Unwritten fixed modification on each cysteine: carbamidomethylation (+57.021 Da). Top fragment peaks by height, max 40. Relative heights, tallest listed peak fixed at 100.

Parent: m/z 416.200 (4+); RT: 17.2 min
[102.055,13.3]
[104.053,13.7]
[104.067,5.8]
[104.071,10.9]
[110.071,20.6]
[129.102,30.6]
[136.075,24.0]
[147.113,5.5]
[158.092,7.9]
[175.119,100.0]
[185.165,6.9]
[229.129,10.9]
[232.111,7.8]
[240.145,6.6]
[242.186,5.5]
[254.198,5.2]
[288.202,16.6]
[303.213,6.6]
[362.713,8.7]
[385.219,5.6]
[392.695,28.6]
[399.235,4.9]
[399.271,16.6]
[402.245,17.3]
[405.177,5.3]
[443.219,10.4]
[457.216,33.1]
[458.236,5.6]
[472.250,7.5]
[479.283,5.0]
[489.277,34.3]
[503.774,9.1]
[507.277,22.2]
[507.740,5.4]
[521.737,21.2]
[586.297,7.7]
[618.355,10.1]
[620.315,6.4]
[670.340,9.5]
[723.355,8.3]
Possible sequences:
#1 VRNHYNEEMSNLR [99%]
Explained intensity: 67% | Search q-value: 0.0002 | Source protein: Desmoplakin (DSP, P15924) | Protein positions: 1195-1207 | Taxon: Homo sapiens
Matched peaks: [(102.055, "Imm-E"), (104.053, "Imm-M"), (110.071, "Imm-H"), (136.075, "Imm-Y"), (158.092, "y1-NH3"), (175.119, "y1"), (288.202, "y2"), (385.219, "y3-NH3"), (392.695, "b6(2+)"), (402.245, "y3"), (457.216, "b7(2+)"), (472.250, "y4-NH3"), (479.283, "a4"), (489.277, "y4"), (507.277, "b4"), (521.737, "b8(2+)"), (620.315, "y5"), (670.340, "b5")]

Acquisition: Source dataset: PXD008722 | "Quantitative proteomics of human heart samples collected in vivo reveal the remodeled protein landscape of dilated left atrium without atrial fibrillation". The sample comes from Homo sapiens. Sample details: material: right atrium biopsy; clinical group: mitral valve regurgitation; fraction: 12. Proteolytic enzyme: trypsin. The mass spectrometer used was Q Exactive, with HCD as the fragmentation method.